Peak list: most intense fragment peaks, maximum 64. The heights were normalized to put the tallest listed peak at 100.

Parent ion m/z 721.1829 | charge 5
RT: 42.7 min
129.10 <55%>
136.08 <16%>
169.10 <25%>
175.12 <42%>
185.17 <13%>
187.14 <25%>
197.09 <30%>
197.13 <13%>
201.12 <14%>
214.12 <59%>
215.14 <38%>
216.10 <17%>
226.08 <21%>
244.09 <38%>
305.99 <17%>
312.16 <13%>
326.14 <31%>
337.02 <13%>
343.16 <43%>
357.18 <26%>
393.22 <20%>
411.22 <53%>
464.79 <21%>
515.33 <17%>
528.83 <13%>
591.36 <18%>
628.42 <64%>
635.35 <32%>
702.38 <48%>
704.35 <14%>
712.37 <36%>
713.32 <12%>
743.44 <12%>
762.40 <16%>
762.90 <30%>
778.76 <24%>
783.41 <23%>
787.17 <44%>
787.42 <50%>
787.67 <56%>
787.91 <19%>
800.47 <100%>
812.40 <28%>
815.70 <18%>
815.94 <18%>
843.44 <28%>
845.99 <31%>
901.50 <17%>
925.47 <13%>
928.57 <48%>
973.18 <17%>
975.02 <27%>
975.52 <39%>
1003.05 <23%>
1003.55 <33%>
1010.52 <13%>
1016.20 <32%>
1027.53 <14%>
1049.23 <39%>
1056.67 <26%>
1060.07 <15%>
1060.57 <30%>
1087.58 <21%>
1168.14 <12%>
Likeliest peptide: VNEIVETNRPDSKNWQYQETIKKGDLLLNR with an M+1 precursor
How sure: 85%
Not ruled out: -
PTMs: none
Elemental formula: C157H254N46O51
Source protein: 26S proteasome non-ATPase regulatory subunit 6 (PSMD6, Q15008)
Protein positions: 350-379
Taxon: Homo sapiens
Order not fixed by the main ion series: V1-N2, T7-N8, R9-D11, S12-K13, W15-Q16, Y17-I21, L27-N29
Peak assignments:
136.08 → Imm-Y
175.12 → y1
197.09 → b2-NH3
214.12 → b2
326.14 → b3-NH3
343.16 → b3
357.18 → int. NEI
464.79 → y8^2+
515.33 → y4
528.83 → y9^2+
628.42 → y5
743.44 → y6
778.76 → y19^3+
800.47 → y7
845.99 → y14^2+
901.50 → y22^3+
928.57 → y8
973.18 → y24^3+
1003.05 → y16^2+
1003.55 → y16^2+ M+1
1016.20 → y25^3+
1049.23 → y26^3+
1056.67 → y9
1060.07 → y17^2+
1060.57 → y17^2+ M+1

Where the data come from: Source species: Homo sapiens. The peptides result from digestion with trypsin. The method of fragmentation was HCD.